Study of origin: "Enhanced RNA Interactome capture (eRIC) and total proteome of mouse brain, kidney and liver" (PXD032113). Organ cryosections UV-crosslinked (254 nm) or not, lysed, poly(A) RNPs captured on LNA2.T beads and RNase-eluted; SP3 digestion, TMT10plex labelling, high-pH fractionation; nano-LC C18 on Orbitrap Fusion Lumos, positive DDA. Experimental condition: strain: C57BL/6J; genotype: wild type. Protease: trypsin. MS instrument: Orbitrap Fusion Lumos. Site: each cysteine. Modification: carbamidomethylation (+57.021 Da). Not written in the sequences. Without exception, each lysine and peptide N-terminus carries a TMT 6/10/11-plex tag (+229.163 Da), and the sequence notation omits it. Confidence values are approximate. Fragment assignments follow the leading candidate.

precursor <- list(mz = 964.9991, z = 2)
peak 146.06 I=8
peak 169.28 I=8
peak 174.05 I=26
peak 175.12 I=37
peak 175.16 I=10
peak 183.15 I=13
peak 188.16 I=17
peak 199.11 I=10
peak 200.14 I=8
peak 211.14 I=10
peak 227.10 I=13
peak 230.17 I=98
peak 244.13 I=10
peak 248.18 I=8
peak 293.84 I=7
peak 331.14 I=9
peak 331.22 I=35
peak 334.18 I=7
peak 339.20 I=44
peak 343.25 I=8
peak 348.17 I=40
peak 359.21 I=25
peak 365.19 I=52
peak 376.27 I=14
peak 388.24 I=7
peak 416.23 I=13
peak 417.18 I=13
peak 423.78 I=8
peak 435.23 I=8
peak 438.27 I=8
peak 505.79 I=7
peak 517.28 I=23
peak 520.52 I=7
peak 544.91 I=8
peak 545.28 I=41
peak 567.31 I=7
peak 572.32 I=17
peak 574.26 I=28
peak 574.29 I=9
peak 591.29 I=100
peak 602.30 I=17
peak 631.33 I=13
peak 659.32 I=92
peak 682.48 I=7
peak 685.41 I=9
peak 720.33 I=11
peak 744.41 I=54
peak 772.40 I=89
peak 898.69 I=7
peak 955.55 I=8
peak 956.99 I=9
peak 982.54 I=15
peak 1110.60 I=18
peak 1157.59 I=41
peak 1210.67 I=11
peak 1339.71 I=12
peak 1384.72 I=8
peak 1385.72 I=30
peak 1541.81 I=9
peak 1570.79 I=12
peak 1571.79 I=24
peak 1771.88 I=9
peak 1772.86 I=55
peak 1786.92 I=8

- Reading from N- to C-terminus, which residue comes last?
  Residue: arginine (R).

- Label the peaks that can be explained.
  - y1, 175.12
- internal LP-CO, 183.15
- internal EP-CO, 199.11
- internal LP, 211.14
- internal EP, 227.10
- intact tag, 230.17
- a1, 331.22
- internal PLQ, 339.20
- y2-NH3, 348.17
- b1, 359.21
- y2, 365.19
- a2, 388.24
- b2, 416.23
- internal PEW[+3.9949], 417.18
- internal PLQV, 438.27
- a3, 517.28
- b3, 545.28
- internal PLQVE, 567.31
- y4-NH3, 574.26
- y4, 591.29
- b4, 602.30
- a5, 631.33
- b5, 659.32
- y5, 720.33
- a6, 744.41
- b6, 772.40
- b8, 982.54
- b9, 1110.60
- y9, 1157.59
- y12, 1384.72
- y14, 1570.79

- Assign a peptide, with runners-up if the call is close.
  EGEGGLPLQVEPEW[+3.9949]R - 90%

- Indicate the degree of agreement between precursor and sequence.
  The expected m/z is 964.9994, making the error -0.3 ppm.

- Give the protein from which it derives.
  Putative helicase MOV-10 (Mov10, P23249), residues 987 to 1001.

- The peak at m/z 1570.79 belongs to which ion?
  You are looking at y14 at m/z 1570.79, which corresponds to the last 14 residues (GEGGLPLQVEPEWR), charge 1+.